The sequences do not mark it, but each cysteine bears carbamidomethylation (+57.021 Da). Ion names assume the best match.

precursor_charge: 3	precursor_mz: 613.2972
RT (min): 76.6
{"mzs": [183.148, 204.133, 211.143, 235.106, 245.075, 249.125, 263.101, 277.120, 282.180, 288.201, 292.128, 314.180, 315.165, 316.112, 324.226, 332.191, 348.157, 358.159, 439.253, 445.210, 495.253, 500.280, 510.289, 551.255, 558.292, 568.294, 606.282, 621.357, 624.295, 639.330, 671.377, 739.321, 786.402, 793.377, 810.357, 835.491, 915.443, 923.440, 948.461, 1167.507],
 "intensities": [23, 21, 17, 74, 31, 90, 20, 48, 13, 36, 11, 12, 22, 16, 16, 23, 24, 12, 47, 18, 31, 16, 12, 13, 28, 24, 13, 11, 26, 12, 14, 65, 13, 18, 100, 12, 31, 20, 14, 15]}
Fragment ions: 183.15 (int PI-CO), 204.13 (y2), 211.14 (int PI), 245.08 (int DE), 249.13 (a2), 277.12 (b2), 282.18 (int IAP), 292.13 (int YQ), 314.18 (y3-H2O), 315.17 (y3-NH3), 316.11 (int ADE), 324.23 (int PIL), 332.19 (y3), 348.16 (b3), 358.16 (int LDE), 439.25 (int PILD), 445.21 (b4), 495.25 (y4), 558.29 (b5), 568.29 (int PILDE), 606.28 (y5-H2O), 624.30 (y5), 671.38 (b6), 739.32 (y6), 786.40 (b7), 810.36 (y7), 915.44 (b8), 923.44 (y8), 1167.51 (y10)
Ranking: {"M[+31.9898]IAPILDEIADEYQGK": "highly likely, 90%"}
Molecular formula: C80H128N18O29S
Cleavages seen: 13 of 15
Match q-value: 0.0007
Order taken from the database: M1-I2, G15-K16

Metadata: Proteolysis: trypsin. Which instrument and fragmentation? Orbitrap Fusion Lumos and HCD.